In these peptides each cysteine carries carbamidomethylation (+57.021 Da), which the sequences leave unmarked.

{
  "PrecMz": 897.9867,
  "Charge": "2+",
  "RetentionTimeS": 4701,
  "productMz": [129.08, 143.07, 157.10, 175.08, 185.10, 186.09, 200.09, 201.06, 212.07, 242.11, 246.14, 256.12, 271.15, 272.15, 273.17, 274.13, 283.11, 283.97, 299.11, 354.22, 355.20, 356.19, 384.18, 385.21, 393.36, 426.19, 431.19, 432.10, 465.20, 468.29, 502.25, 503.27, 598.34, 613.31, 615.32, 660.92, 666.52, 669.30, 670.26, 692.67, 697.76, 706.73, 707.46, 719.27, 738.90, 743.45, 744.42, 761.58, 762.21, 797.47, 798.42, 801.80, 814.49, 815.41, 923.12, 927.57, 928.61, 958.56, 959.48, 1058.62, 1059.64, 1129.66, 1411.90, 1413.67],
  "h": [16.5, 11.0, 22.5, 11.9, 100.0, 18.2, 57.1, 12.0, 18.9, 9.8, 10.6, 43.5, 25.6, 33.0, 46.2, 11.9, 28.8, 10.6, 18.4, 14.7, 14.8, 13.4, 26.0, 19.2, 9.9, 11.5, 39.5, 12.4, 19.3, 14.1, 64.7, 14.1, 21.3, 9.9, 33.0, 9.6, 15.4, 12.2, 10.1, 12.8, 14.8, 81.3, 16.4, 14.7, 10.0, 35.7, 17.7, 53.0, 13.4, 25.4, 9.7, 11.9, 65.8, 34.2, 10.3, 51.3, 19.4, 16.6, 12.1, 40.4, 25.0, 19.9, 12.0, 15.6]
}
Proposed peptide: LAAQPNAAMLAQIAGQAR, probability 99%
Modifications: none
Calculated monoisotopic mass: 1793.9570 Da
Matched intensity: 53%
Backbone bonds with an ion: 13 of 17
Order not fixed by the main ion series: L1-A2, P5-A7, G15-Q16
Annotated peaks: b2 (185.10); y14 2+ (706.73); y8 (814.49); y5 (502.25); y9 (927.57); b3 (256.12); y10 (1058.62); y4 (431.19); y7 (743.45); y8 isotope (815.41); y6 (615.32); b4 (384.18); y10 isotope (1059.64); a2 or y1-H2O (157.10); y6-NH3 (598.34); y11 (1129.66); y9 isotope (928.61); y7 isotope (744.42); b8-H2O (719.27); y5 isotope (503.27); y4 isotope (432.10); y1 (175.08); y2 (246.14)

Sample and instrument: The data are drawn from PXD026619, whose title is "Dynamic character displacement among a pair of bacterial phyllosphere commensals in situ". Species in the dataset: Rhizobium sp. Leaf68 and Sphingomonas sp. Leaf257. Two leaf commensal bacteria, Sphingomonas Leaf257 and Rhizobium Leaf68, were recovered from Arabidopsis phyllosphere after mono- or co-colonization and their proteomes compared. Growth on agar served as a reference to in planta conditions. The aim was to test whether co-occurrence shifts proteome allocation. The enzyme used for digestion was trypsin. The instrument was Orbitrap Fusion, and the fragmentation method was HCD. Expect fragment mass errors of up to 0.5 m/z.